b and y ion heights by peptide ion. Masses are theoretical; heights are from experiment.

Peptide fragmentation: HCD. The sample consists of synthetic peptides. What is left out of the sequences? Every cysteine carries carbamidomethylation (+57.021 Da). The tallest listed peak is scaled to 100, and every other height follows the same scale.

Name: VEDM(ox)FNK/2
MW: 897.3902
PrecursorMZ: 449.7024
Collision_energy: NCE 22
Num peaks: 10
147.113 7 y1
229.118 55 b2
261.156 4 y2
344.145 3 b3
408.224 4 y3
491.181 4 b4
638.249 2 b5
670.286 100 y5
752.292 3 b6
799.329 62 y6

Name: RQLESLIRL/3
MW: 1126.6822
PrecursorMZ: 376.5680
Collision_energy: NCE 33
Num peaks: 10
132.102 16 y1
285.167 96 b2
288.203 48 y2
398.251 72 b3
401.287 100 y3
514.371 27 y4
527.294 31 b4
601.403 79 y5
614.326 18 b5
730.446 6 y6

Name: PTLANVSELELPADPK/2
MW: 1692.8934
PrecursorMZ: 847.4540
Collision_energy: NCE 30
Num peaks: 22
147.113 12 y1
199.108 33 b2
244.166 100 y2
312.192 23 b3
383.229 16 b4
497.272 17 b5
527.282 75 y5
596.340 35 b6
640.366 20 y6
683.372 7 b7
769.409 11 y7
882.493 16 y8
925.499 16 b9
1011.536 12 y9
1054.542 12 b10
1098.568 58 y10
1167.626 29 b11
1197.636 12 y11
1264.678 29 b12
1311.679 15 y12
1382.716 19 y13
1450.742 9 b14

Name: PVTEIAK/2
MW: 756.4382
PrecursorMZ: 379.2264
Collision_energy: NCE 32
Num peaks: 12
147.113 52 y1
197.128 40 b2
218.150 78 y2
281.166 1 y5(2+)
298.176 17 b3
331.234 47 y3
427.219 45 b4
460.277 15 y4
540.303 7 b5
561.324 100 y5
611.340 1 b6
660.393 60 y6

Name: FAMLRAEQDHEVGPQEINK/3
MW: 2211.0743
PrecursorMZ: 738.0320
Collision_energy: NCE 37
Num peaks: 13
147.113 47 y1
219.113 20 b2
261.156 45 y2
600.285 49 b10(2+)
664.806 61 b11(2+)
714.340 29 b12(2+)
742.851 56 b13(2+)
785.415 31 y7
791.378 24 b14(2+)
855.407 16 b15(2+)
919.928 14 b16(2+)
1062.504 100 b9
1199.563 14 b10

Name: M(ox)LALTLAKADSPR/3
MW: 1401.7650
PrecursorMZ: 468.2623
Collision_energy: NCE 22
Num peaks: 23
175.119 1 y1
261.127 15 b2
272.172 1 y2
273.138 2 y5(2+)
332.164 6 b3
337.185 3 y6(2+)
359.204 4 y3
372.704 4 y7(2+)
429.246 10 y8(2+)
445.248 2 b4
465.278 1 b9(2+)
474.231 4 y4
479.769 17 y9(2+)
522.792 1 b10(2+)
536.311 28 y10(2+)
545.268 11 y5
571.830 100 y11(2+)
628.372 15 y12(2+)
659.380 1 b6
673.363 3 y6
730.417 1 b7
744.400 2 y7
857.484 1 y8

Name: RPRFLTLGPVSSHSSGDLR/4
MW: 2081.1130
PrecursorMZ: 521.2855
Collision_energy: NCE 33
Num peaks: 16
175.119 21 y1
288.203 100 y2
386.191 14 y7(2+)
429.707 7 y8(2+)
460.251 11 y4
471.288 23 b8(2+)
483.609 15 b13(3+)
512.620 11 b14(3+)
547.283 26 y5
569.348 10 b10(2+)
598.980 91 b17(3+)
612.864 25 b11(2+)
634.315 62 y6
656.380 57 b12(2+)
724.910 11 b13(2+)
771.374 11 y7

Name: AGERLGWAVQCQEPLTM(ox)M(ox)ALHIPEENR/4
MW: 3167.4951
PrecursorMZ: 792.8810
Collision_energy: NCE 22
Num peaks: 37
175.119 1 y1
258.108 3 b3
289.162 2 y2
414.210 2 b4
421.219 9 b8(2+)
470.754 10 b9(2+)
527.294 3 b5
534.783 12 b10(2+)
561.945 18 y14(3+)
584.315 2 b6
614.798 9 b11(2+)
644.300 10 y5
647.645 2 y16(3+)
678.828 8 b12(2+)
686.821 2 y11(2+)
700.989 8 y17(3+)
737.345 5 y12(2+)
743.349 45 b13(2+)
743.675 15 y18(3+)
757.384 3 y6
770.394 9 b7
776.698 4 y19(3+)
800.377 2 y20(3+)
841.432 24 b8
842.408 100 b22(3+)
842.413 100 y14(2+)
862.403 3 y21(3+)
894.443 3 y7
898.941 2 b16(2+)
906.935 18 y15(2+)
940.500 27 b9
970.964 10 y16(2+)
972.459 4 b17(2+)
1050.979 17 y17(2+)
1068.558 11 b10
1115.008 8 y18(2+)
1485.690 3 b13